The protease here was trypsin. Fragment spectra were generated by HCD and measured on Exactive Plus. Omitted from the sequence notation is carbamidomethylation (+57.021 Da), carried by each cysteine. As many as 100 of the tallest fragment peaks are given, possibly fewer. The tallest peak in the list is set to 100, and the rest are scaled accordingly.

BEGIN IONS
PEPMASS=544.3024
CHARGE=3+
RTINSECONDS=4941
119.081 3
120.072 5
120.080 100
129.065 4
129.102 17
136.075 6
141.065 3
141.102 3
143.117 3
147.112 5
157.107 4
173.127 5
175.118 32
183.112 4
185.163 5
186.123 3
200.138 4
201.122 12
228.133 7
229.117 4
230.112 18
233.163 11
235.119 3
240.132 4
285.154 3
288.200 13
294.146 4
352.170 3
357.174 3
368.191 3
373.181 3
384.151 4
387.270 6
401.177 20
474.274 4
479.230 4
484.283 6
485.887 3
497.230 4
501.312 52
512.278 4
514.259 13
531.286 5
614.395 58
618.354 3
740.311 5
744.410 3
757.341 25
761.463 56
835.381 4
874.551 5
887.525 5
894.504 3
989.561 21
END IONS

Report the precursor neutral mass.
Subtract 1.00728 from the m/z and multiply the result by 3: 1629.885 Da.

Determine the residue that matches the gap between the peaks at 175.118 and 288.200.
The gap equals 113.082 and corresponds to leucine or isoleucine (L/I), which has a residue mass of 113.084.

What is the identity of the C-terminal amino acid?
Arginine [R].

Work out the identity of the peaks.
mz,ion
175.118,y1+
288.200,y2+
387.270,y3+
501.312,y4+
614.395,y5+
761.463,y6+
874.551,y7+
230.112,b2+
401.177,b4+
514.259,b5+
757.341,b7+
157.107,y1-H2O+
484.283,y4-NH3+
384.151,b4-NH3+
497.230,b5-NH3+
740.311,b7-NH3+
373.181,a4+
200.138,internal NL-CO
201.122,internal DL-CO
228.133,internal NL
229.117,internal DL
285.154,internal GNL
357.174,internal LQD
120.080,immonium F

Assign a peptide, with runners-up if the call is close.
TQGNLQDLFLNVLR
Confidence: very strong

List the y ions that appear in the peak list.
y1, y2, y3, y4, y5, y6 and y7.